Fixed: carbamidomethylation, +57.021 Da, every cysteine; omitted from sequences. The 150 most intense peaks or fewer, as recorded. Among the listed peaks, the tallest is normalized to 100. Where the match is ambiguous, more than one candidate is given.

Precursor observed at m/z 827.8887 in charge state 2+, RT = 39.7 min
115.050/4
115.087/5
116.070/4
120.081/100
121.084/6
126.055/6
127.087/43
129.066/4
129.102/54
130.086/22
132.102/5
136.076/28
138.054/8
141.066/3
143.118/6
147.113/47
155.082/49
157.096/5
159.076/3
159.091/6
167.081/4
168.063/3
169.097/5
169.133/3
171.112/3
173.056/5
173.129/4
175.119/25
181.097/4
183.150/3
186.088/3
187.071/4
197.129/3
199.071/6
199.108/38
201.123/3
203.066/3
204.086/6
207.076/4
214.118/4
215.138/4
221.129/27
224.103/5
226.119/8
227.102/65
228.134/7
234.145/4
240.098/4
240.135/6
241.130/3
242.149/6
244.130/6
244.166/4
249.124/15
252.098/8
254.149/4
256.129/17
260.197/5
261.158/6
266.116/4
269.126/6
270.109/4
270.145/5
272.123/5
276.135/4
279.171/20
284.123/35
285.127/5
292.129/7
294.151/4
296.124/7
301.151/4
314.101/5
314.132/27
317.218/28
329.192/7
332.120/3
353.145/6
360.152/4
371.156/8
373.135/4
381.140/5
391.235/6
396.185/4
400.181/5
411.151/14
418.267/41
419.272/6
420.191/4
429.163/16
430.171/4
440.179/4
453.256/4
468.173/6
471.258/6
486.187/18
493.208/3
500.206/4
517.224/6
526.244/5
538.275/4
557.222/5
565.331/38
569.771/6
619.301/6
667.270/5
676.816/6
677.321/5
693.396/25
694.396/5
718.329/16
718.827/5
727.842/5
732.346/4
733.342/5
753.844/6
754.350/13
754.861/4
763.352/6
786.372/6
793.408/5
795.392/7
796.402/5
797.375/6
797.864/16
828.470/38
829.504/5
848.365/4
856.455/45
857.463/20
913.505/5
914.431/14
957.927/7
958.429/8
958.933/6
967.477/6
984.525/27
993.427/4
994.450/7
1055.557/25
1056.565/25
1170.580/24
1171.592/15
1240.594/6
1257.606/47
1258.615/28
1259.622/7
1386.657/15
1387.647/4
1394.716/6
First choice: [+43.0058]-AGPESDAQYQFTGIK
Probability: 0.99
Modifications: carbamylation on the N-terminus | Molecular formula: C72H107N19O26 | Theoretical neutral mass: 1653.7635 Da | Precursor mass error: -0.4 ppm | Source protein: ATP synthase F(0) complex subunit k, mitochondrial (ATP5MK, Q96IX5) | Location: 2-16 | Order not shown by the fragments: G2-P3
What each peak is: 115.050 b1+, 120.081 immonium F, 121.084 immonium F iso1, 129.102 y1-H2O+, 130.086 y1-NH3+, 136.076 immonium Y, 147.113 y1+, 241.130 a3+, 260.197 y2+, 266.116 int GPE-H2O, 269.126 b3+, 284.123 int GPE, 285.127 int GPE iso1, 296.124 int PES-H2O, 314.132 int PES, 317.218 y3+, 371.156 int GPES, 418.267 y4+, 419.272 y4+ iso1, 420.191 int QYQ, 429.163 int PESD, 430.171 int PESD iso1, 565.331 y5+, 693.396 y6+, 694.396 y6+ iso1, 733.342 y13-H2O++, 856.455 y7+, 857.463 y7+ iso1, 967.477 y8-NH3+, 984.525 y8+, 1055.557 y9+, 1056.565 y9+ iso1, 1170.580 y10+, 1171.592 y10+ iso1, 1240.594 y11-NH3+, 1257.606 y11+, 1258.615 y11+ iso1, 1259.622 y11+ iso2, 1386.657 y12+

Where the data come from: The sample comes from Homo sapiens. The sample: material: lung tissue; clinical group: lung squamous cell carcinoma tumor; method: label-free LC-MS/MS, Q Exactive, basic reversed-phase fractionation; fraction: bRPLC fraction 08. Proteins were subjected to digestion with trypsin. The technique used to fragment the peptides was HCD.